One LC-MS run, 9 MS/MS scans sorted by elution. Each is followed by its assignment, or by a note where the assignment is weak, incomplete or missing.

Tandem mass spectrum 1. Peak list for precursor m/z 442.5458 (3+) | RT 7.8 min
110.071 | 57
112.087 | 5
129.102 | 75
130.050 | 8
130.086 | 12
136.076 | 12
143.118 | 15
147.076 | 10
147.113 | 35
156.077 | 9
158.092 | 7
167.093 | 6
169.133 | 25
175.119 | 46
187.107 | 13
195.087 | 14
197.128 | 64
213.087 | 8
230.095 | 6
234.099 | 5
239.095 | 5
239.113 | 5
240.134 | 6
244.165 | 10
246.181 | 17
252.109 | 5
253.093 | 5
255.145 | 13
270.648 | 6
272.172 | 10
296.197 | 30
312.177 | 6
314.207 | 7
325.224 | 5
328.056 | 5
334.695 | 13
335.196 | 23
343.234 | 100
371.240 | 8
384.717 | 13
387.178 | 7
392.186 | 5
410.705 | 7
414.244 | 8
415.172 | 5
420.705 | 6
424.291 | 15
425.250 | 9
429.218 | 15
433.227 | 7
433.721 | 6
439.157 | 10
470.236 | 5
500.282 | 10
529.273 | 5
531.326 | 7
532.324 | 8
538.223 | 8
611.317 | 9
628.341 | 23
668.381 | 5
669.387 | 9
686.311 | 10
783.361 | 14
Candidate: HGGYKPTDEH(cam)K [65%]; alternatively HGGYKPTDE(cam)HK [10%]
Peak assignments, assuming the first: 110.071: imm. H; 129.102: y1-H2O; 130.086: y1-NH3; 136.076: imm. Y; 147.113: y1; 167.093: a2; 195.087: b2; 234.099: b3-H2O; 252.109: b3; 387.178: a4; 392.186: y6(2+); 415.172: b4; 470.236: y3; 686.311: y5; 783.361: y6

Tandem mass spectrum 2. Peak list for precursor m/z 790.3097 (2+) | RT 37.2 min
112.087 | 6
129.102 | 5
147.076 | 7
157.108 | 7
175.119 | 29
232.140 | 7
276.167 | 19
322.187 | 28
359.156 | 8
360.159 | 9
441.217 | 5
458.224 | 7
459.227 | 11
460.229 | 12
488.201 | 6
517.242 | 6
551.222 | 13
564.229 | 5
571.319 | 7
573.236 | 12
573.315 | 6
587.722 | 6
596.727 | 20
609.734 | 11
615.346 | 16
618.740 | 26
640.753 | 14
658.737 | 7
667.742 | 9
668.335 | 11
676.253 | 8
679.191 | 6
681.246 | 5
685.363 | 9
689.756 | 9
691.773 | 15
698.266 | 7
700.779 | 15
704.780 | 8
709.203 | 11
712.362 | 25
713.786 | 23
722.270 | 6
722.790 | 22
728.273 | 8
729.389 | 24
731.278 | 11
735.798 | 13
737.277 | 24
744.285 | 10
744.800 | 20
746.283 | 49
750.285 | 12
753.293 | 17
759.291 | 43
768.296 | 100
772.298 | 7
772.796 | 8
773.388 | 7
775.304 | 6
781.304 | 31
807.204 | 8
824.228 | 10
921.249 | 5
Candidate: SPDC(cam)THDNPLETR with a calcium ion in place of two protons (+37.947 Da) (unlocalised) [90%]
Peak assignments: 112.087: imm. R-NH3; 157.108: y1-H2O; 175.119: y1; 276.167: y2; 615.346: y5; 640.753: y10(2+); 689.756: y11-NH3(2+); 712.362: y6-NH3; 729.389: y6; 781.304: precursor-H2O(2+)

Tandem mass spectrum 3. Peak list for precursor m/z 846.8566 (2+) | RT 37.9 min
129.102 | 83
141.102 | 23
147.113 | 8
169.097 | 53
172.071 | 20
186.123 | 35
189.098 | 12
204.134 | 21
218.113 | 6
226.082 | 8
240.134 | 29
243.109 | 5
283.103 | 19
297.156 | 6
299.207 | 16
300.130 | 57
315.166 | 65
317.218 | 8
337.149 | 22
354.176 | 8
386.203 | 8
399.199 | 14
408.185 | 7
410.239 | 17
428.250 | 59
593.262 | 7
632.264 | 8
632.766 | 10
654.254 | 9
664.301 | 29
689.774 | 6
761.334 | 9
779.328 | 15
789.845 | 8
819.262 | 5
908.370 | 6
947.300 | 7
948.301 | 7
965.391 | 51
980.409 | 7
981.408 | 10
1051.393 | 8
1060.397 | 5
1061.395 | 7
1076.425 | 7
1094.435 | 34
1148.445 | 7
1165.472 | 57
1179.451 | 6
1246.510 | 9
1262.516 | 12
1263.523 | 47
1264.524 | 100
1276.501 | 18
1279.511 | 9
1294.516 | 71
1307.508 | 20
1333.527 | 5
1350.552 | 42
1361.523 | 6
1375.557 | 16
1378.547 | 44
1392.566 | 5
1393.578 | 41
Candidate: GNQVEAEGEDAGQAPAAG, carrying a sodium ion in place of a proton (+21.982 Da) at an undetermined site [90%]
Peak assignments: 141.102: AP-CO internal; 169.097: AP internal; 172.071: b2; 218.113: y3; 240.134: APA internal; 243.109: NQ internal; 283.103: b3-NH3; 297.156: y4-H2O; 300.130: b3; 315.166: y4; 354.176: GQAP internal; 386.203: y5; 399.199: b4; 779.328: y9; 908.370: y10; 965.391: y11; 1051.393: b10; 1076.425: y12-H2O; 1094.435: y12; 1148.445: y13-NH3; 1165.472: y13; 1179.451: b12; 1276.501: y14-H2O; 1279.511: a13; 1294.516: y14; 1307.508: b13; 1350.552: a14; 1361.523: b14-NH3; 1378.547: b14; 1393.578: y15

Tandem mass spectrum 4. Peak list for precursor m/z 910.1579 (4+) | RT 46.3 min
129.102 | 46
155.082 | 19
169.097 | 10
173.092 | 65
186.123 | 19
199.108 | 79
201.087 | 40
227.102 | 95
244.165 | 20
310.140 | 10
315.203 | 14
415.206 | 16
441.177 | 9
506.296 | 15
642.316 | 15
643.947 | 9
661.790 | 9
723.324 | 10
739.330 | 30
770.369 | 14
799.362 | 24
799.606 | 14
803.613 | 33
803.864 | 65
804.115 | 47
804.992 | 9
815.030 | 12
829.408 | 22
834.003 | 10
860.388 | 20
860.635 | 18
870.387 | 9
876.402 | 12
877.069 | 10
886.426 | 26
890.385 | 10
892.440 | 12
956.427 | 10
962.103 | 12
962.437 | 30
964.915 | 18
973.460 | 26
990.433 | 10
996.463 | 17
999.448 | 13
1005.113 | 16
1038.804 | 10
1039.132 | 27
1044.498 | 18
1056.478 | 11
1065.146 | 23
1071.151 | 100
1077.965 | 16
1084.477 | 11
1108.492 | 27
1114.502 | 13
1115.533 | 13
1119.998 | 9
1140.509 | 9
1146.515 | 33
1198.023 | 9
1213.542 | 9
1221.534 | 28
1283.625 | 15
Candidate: AEPEPTEGAEGKPEPPKDAEQEPAAASGPSTGGDAPK, carrying a calcium ion in place of two protons (+37.947 Da) at an undetermined site [40%]
Peak assignments: 129.102: y1-H2O; 173.092: a2; 201.087: b2; 244.165: y2; 315.203: y3; 415.206: y9(2+); 642.316: y15(2+); 739.330: y23(3+); 829.408: y9; 876.402: y27(3+); 886.426: y10; 956.427: y11-NH3; 962.103: y30(3+); 962.437: y30(3+)+i; 973.460: y11; 1005.113: y31(3+); 1038.804: y32(3+); 1039.132: y32(3+)+i; 1044.498: y12; 1071.151: y33(3+); 1108.492: y23(2+); 1115.533: y13; 1146.515: y35(3+); 1221.534: y25(2+); 1283.625: y15

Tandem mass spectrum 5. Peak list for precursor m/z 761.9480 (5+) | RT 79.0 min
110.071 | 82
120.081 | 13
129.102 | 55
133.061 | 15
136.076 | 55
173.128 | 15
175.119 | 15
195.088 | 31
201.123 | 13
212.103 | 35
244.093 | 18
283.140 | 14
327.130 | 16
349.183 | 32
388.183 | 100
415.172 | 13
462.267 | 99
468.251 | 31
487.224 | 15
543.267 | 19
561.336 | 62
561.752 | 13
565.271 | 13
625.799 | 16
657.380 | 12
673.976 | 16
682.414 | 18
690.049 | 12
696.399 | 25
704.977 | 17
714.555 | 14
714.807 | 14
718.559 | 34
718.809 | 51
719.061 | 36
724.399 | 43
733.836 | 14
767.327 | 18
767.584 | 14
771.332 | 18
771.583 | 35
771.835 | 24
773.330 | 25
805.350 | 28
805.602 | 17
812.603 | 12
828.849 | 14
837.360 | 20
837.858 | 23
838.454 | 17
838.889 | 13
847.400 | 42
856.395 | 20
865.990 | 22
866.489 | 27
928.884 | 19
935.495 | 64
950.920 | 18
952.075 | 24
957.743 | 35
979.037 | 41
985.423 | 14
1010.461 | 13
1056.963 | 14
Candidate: HGGYKPTDEHKTDLNPDNLQGGDDLDPNYVLSSR plus a potassium ion in place of a proton (+37.956 Da), site not determined [90%]
Peak assignments: 110.071: imm. H; 136.076: imm. Y; 173.128: LS-CO internal; 175.119: y1; 195.088: b2; 201.123: LS internal; 212.103: NP internal; 327.130: NPD internal; 349.183: y3; 415.172: b4; 462.267: y4; 468.251: y8(2+); 543.267: b5; 561.336: y5; 561.752: b10(2+); 565.271: b15(3+); 625.799: b11(2+); 673.976: b18(3+); 724.399: y6; 733.836: b13(2+); 773.330: y14(2+); 828.849: y15-NH3(2+); 837.360: y15(2+); 837.858: y15(2+)+i; 838.889: b15-NH3(2+); 847.400: b15(2+); 856.395: b8; 935.495: y8; 950.920: y17(2+); 957.743: b26(3+); 1010.461: b18(2+); 1056.963: y19(2+)

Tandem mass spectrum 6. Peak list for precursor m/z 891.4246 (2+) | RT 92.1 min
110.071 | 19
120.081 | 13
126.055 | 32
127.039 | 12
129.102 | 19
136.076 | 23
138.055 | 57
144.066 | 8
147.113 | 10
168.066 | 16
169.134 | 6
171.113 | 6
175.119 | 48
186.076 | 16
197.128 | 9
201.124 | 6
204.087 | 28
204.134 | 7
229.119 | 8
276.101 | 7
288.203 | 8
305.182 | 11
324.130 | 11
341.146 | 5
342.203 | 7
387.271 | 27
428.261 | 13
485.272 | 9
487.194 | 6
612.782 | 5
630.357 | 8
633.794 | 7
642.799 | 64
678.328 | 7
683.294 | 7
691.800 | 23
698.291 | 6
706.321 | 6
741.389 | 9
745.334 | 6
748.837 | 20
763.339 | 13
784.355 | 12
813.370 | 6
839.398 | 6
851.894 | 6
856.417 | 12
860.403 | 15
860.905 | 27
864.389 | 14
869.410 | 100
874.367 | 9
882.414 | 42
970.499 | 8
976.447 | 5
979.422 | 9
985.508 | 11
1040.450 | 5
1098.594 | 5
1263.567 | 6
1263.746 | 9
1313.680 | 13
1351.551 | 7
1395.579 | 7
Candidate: ITAPDYLPNEQDVLR, carrying a calcium ion in place of two protons (+37.947 Da) at an undetermined site [90%]
Peak assignments: 136.076: imm. Y; 175.119: y1; 197.128: b2-H2O; 288.203: y2; 341.146: PNE internal; 387.271: y3; 485.272: y4-NH3; 630.357: y5; 683.294: PNEQDV internal; 691.800: y11-NH3(2+); 741.389: y6-H2O; 748.837: y12(2+); 784.355: y13(2+); 856.417: y7-NH3; 882.414: precursor-H2O(2+); 970.499: y8; 1395.579: b12

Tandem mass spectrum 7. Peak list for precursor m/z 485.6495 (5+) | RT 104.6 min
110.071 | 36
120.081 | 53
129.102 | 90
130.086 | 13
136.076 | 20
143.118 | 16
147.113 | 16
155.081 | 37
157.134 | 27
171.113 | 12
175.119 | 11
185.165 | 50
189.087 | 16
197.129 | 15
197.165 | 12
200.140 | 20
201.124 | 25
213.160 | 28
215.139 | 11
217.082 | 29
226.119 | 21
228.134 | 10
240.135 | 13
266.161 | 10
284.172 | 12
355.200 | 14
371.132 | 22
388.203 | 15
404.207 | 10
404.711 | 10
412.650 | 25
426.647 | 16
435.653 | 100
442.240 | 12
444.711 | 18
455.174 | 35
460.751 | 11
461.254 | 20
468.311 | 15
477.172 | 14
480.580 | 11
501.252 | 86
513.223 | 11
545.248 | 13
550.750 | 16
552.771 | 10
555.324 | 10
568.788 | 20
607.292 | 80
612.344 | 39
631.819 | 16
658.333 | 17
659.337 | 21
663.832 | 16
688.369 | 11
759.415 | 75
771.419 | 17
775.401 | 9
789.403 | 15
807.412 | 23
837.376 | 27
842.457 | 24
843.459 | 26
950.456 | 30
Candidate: AVEH(cam)LDDLPGALSELSDLHAHK [15%]; alternatively (cam)-AVEHLDDLPGALSELSDLHAHK [15%]
Peak assignments, assuming the first: 110.071: imm. H; 129.102: y1-H2O; 130.086: y1-NH3; 143.118: a2; 147.113: y1; 171.113: b2; 266.161: y2-H2O; 284.172: y2; 404.207: y7(2+); 460.751: y8(2+); 552.771: b10(2+); 568.788: y10(2+); 789.403: y7-H2O; 807.412: y7; 837.376: b7; 950.456: b8

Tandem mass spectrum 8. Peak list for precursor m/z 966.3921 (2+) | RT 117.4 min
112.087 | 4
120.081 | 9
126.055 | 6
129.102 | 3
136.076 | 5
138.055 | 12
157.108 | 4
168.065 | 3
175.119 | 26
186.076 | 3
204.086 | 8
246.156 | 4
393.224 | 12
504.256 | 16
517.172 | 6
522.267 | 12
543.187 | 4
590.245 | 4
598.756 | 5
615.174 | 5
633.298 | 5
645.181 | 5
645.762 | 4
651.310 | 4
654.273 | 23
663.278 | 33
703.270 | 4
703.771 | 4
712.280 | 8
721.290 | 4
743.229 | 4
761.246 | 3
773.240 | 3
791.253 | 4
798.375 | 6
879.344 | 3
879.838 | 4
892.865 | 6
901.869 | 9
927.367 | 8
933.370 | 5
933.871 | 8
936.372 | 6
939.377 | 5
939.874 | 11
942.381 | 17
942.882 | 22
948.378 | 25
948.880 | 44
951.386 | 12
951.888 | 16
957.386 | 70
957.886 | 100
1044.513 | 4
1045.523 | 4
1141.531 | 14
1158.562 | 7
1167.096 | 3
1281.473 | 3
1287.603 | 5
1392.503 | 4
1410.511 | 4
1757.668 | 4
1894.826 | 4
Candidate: ESFQDENFVFEEFAR and a calcium ion in place of two protons (+37.947 Da), position not fixed by the fragments [90%]
Peak assignments: 112.087: imm. R-NH3; 120.081: imm. F; 157.108: y1-H2O; 175.119: y1; 246.156: y2; 393.224: y3; 504.256: y4-H2O; 522.267: y4; 633.298: y5-H2O; 645.181: b5; 651.310: y5; 798.375: y6; 957.386: precursor-H2O(2+); 957.886: precursor-NH3(2+); 1044.513: y8; 1045.523: y8+i; 1141.531: y9-NH3; 1158.562: y9; 1281.473: b10; 1287.603: y10; 1392.503: b11-H2O; 1410.511: b11; 1757.668: b14

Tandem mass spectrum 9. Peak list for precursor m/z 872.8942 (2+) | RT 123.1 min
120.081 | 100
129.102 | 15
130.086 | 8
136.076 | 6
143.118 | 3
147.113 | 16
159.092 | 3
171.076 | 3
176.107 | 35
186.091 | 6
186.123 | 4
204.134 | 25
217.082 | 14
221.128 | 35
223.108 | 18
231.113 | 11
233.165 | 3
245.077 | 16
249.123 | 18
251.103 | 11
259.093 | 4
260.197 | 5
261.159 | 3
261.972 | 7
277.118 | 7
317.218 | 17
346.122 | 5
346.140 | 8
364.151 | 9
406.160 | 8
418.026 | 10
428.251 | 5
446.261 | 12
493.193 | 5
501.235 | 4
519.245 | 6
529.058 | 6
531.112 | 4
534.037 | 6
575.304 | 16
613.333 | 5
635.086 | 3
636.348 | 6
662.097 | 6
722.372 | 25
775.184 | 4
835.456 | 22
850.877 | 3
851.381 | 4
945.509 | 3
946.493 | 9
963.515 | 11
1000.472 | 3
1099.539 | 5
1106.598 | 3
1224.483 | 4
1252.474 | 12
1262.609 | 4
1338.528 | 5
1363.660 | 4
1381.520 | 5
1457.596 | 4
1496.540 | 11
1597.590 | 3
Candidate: SYMTYVDNIDNFLK with a sodium ion in place of a proton (+21.982 Da); the site is not settled [75%]
Peak assignments: 120.081: imm. F; 129.102: y1-H2O; 130.086: y1-NH3; 136.076: imm. Y; 147.113: y1; 223.108: a2; 251.103: b2; 260.197: y2; 1000.472: y8; 1099.539: y9; 1224.483: b10; 1262.609: y10; 1338.528: b11; 1363.660: y11

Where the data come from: Organism: Bos taurus. Limited proteolysis coupled to mass spectrometry (LiP-MS) was used to map structural changes in the rod cyclic nucleotide-gated channel when it binds calmodulin, directly in native bovine rod outer segment membranes. Membrane suspensions were incubated with increasing amounts of calmodulin (0-3 ug) and briefly digested with proteinase K (LiP), or mock-treated with water as trypsin-only controls, in quadruplicates. Conditions of this sample: material: rod outer segment membranes. Digestion: trypsin. Spectra were acquired by HCD fragmentation; the instrument was Orbitrap Exploris 480.